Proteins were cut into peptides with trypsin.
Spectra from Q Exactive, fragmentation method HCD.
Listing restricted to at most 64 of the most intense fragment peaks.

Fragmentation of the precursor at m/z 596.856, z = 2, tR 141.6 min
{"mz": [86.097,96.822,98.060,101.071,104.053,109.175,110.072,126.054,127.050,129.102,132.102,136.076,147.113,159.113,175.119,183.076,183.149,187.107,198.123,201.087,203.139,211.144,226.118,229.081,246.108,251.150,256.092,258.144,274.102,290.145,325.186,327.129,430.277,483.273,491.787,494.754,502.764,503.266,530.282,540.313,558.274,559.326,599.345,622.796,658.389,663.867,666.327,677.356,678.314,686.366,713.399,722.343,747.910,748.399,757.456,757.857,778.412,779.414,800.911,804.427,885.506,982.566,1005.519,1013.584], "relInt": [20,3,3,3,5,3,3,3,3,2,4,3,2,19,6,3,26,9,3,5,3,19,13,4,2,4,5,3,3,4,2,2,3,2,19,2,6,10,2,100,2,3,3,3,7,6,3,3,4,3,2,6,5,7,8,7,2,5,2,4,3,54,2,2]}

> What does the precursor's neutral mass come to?
It is 1191.697 Da, since (m/z − 1.00728) × 2 gives that value.

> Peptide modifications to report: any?
No, none to report.

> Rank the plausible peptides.
LPPQVVEAALR
Confidence in the match: 99%
Could also be: none in contention

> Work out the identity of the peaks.
175.119 → y1
430.277 → y4
658.389 → y6
757.456 → y7
885.506 → y8
982.566 → y9
491.787 → y9++
540.313 → y10++
211.144 → b2
483.273 → y9-NH3++
183.149 → a2
183.076 → internal EA-H2O
198.123 → internal PQ-CO
201.087 → internal EA
226.118 → internal PQ
325.186 → internal PQV
86.097 → Imm-L/I
101.071 → Imm-Q

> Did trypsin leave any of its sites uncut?
The peptide contains none.

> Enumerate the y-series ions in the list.
y1, y4, y6, y7, y8, y9 and y10.

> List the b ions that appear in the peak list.
b2.

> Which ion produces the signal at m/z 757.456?
The peak at m/z 757.456 is the ion y7, which here means the last 7 residues (VVEAALR), charge 1+.